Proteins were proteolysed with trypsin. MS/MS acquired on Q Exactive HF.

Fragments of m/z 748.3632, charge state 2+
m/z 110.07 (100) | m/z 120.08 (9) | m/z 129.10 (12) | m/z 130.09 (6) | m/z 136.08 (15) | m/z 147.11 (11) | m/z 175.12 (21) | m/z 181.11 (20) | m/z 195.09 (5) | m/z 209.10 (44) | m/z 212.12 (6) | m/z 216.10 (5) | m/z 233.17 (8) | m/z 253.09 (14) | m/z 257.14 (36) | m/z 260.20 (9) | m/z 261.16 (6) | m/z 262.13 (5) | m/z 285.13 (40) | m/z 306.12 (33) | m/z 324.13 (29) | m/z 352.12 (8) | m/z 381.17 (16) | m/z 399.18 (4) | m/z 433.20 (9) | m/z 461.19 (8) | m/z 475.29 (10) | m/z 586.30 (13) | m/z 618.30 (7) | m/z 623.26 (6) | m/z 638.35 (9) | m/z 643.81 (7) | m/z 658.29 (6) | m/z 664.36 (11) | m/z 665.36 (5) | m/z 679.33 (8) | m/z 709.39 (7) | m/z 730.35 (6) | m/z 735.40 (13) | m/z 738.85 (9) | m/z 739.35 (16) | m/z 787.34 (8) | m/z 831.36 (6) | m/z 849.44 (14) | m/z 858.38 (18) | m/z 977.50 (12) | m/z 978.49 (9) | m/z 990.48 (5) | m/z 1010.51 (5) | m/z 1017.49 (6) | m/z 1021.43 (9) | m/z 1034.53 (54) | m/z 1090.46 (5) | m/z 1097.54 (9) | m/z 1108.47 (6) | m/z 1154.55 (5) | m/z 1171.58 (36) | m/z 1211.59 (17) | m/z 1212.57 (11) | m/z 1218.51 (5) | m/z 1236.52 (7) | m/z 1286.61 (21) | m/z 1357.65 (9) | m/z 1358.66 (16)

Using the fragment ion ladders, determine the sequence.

In neutral form, the 2+ precursor at m/z 748.3632 has a mass of 1494.712 Da.

We read the y series from the C-terminus, starting from water plus a proton (19.018):
y1 147.11: +128.09 = K
y2 260.20: +113.09 = L/I
y4 475.29: +215.09 = a mass that would fit N + T, or Q + S
y5 638.35: +163.06 = Y
y6 709.39: +71.04 = A
y ion 1010.51: +301.12 = a mass that would fit D + W
y ion 1097.54: +87.03 = S
y ion 1211.59: +114.05 = N
y ion 1358.66: +147.07 = F
Whole peptide (MH+) minus the last y ion: 137.06 = H

With a proton (1.007) as the starting point, the b ladder from the N-terminus reads:
b2 285.13: +284.12 = a mass that would fit F + H
b3 399.18: +114.05 = N
b ion 658.29: +259.11 = a mass that would fit C(+57.02) + V, or M + Q
b ion 787.34: +129.05 = E
b ion 858.38: +71.04 = A
b ion 1021.43: +163.05 = Y
b ion 1108.47: +87.04 = S
b ion 1236.52: +128.05 = Q
Remainder from the last b ion to MH+ minus water: 241.19 = a mass that would fit K + L/I

Across the two ladders, b 658.29 to the complement of y 1010.51: 172.07 = a mass that would fit A + T

What the steps support is HFNS<gap 172.07>EAYSQLK; they leave the rest open. I and L are not distinguished.

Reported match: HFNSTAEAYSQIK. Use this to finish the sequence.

The gap of 172.07 is TA, calculated 172.085.
Total: 1494.710 Da calculated, 1494.712 Da from the precursor.

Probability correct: 99%
Labelled peaks:
y1+	147.11
y2+	260.20
y4+	475.29
y5+	638.35
y6+	709.39
y9+	1010.51
y10+	1097.54
y11+	1211.59
y12+	1358.66
b2+	285.13
b3+	399.18
b6+	658.29
b7+	787.34
b8+	858.38
b9+	1021.43
b10+	1108.47
b11+	1236.52
y1-H2O+	129.10
y1-NH3+	130.09
b3-H2O+	381.17
b10-H2O+	1090.46
b11-H2O+	1218.51
a2+	257.14
precursor-H2O++	739.35
int SQ	216.10
Imm-H	110.07
Imm-F	120.08
Imm-Y	136.08